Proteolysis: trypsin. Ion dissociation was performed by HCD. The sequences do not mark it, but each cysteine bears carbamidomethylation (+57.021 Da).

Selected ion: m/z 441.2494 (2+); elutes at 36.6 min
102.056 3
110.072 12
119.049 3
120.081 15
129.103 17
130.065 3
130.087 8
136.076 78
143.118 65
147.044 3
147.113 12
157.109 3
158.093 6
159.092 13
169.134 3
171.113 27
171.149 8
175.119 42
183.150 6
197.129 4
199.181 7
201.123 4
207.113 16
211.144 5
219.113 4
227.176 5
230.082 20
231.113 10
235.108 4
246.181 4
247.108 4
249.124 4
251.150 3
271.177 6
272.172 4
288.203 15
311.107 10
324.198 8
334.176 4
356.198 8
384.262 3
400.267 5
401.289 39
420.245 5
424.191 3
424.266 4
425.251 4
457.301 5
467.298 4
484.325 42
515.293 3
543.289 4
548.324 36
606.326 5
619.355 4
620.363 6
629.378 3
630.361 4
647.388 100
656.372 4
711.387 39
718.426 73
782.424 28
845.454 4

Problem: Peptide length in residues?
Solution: Residue count: 7.

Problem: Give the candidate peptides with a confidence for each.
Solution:
1. VAYM(ox)ILR, confident, 99%

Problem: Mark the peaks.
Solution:
m/z 136.08: imm(Y)
m/z 143.12: a2+
m/z 157.11: y1-H2O+
m/z 158.09: y1-NH3+
m/z 171.11: b2+
m/z 175.12: y1+
m/z 199.18: int IL-CO
m/z 207.11: int AY-CO
m/z 227.18: int IL
m/z 235.11: int AY
m/z 271.18: y2-NH3+
m/z 288.20: y2+
m/z 311.11: int YM(ox)
m/z 324.20: y5-CH4SO++
m/z 334.18: b3+
m/z 356.20: y5++
m/z 384.26: y3-NH3+
m/z 401.29: y3+
m/z 424.19: int YM(ox)I
m/z 484.33: y4-CH4SO+
m/z 548.32: y4+
m/z 647.39: y5-CH4SO+
m/z 711.39: y5+
m/z 718.43: y6-CH4SO+
m/z 782.42: y6+